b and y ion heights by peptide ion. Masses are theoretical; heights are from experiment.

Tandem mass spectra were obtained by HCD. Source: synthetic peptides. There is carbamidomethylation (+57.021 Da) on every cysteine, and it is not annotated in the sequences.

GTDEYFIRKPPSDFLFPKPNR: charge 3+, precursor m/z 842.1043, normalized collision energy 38
- 159.076 | 90 = b2
- 175.119 | 175 = y1
- 257.658 | 13 = y4^2
- 274.103 | 106 = b3
- 306.185 | 93 = y5^2
- 379.719 | 61 = y6^2
- 386.215 | 385 = y3
- 403.146 | 112 = b4
- 514.310 | 100 = y4
- 566.209 | 32 = b5
- 604.309 | 23 = b10^2
- 611.362 | 999 = y5
- 659.351 | 23 = y11^2
- 707.878 | 51 = y12^2
- 713.278 | 26 = b6
- 753.865 | 56 = b13^2
- 758.431 | 365 = y6
- 827.399 | 29 = b14^2
- 849.976 | 33 = y14^2
- 871.515 | 149 = y7
- 906.518 | 44 = y15^2
- 980.052 | 50 = y16^2
- 982.463 | 77 = b8
- 1018.583 | 193 = y8
- 1061.583 | 49 = y17^2
- 1110.558 | 119 = b9
- 1126.105 | 20 = y18^2
- 1133.610 | 29 = y9
- 1175.597 | 17 = b20^2
- 1183.618 | 33 = y19^2
- 1220.642 | 40 = y10
- 1317.695 | 68 = y11
- 1414.748 | 82 = y12
- 1506.722 | 45 = b13

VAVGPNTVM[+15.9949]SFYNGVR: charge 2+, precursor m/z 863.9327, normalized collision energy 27
- 171.113 | 258 = b2
- 175.119 | 122 = y1
- 270.181 | 77 = b3
- 274.187 | 16 = y2
- 327.203 | 95 = b4
- 331.209 | 114 = y3
- 445.252 | 152 = y4
- 538.298 | 38 = b6
- 608.315 | 208 = y5
- 639.346 | 77 = b7
- 652.309 | 20 = y11^2
- 700.835 | 991 = y12^2
- 729.346 | 999 = y13^2
- 755.383 | 139 = y6
- 778.880 | 764 = y14^2
- 814.398 | 102 = y15^2
- 842.416 | 383 = y7
- 885.450 | 31 = b9
- 989.451 | 658 = y8
- 1088.519 | 320 = y9
- 1119.550 | 28 = b11
- 1189.567 | 220 = y10
- 1303.610 | 87 = y11
- 1400.663 | 235 = y12
- 1457.684 | 280 = y13
- 1552.746 | 14 = b15
- 1556.753 | 48 = y14

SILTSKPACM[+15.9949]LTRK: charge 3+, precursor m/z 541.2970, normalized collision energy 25
- 147.113 | 80 = y1
- 201.123 | 283 = b2
- 314.207 | 58 = b3
- 415.255 | 14 = b4
- 496.754 | 17 = y8^2
- 560.802 | 42 = y9^2
- 604.318 | 164 = y10^2
- 654.842 | 513 = y11^2
- 711.384 | 999 = y12^2
- 738.389 | 26 = b13^2
- 992.502 | 42 = y8

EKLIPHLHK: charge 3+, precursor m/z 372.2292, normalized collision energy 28
- 147.113 | 409 = y1
- 267.661 | 111 = y4^2
- 284.172 | 157 = y2
- 316.187 | 999 = y5^2
- 371.229 | 109 = b3
- 372.729 | 400 = y6^2
- 397.256 | 412 = y3
- 429.271 | 235 = y7^2
- 484.313 | 84 = b4
- 484.787 | 268 = b8^2
- 534.315 | 203 = y4
- 631.367 | 841 = y5

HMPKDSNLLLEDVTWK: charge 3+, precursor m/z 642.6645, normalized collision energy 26
- 147.113 | 69 = y1
- 269.107 | 500 = b2
- 333.192 | 95 = y2
- 348.660 | 13 = b6^2
- 405.682 | 34 = b7^2
- 434.240 | 97 = y3
- 445.735 | 41 = y7^2
- 462.224 | 284 = b8^2
- 494.254 | 11 = b4
- 502.277 | 33 = y8^2
- 518.766 | 407 = b9^2
- 533.308 | 120 = y4
- 575.308 | 107 = b10^2
- 609.281 | 39 = b5
- 639.829 | 41 = b11^2
- 648.335 | 188 = y5
- 696.313 | 23 = b6
- 697.343 | 97 = b12^2
- 746.877 | 27 = b13^2
- 777.378 | 503 = y6
- 780.917 | 13 = y13^2
- 797.401 | 53 = b14^2
- 810.356 | 48 = b7
- 829.443 | 598 = y14^2
- 890.462 | 999 = y7
- 894.964 | 139 = y15^2
- 923.440 | 105 = b8
- 1003.546 | 438 = y8
- 1036.524 | 58 = b9
- 1116.630 | 60 = y9
- 1432.732 | 10 = y12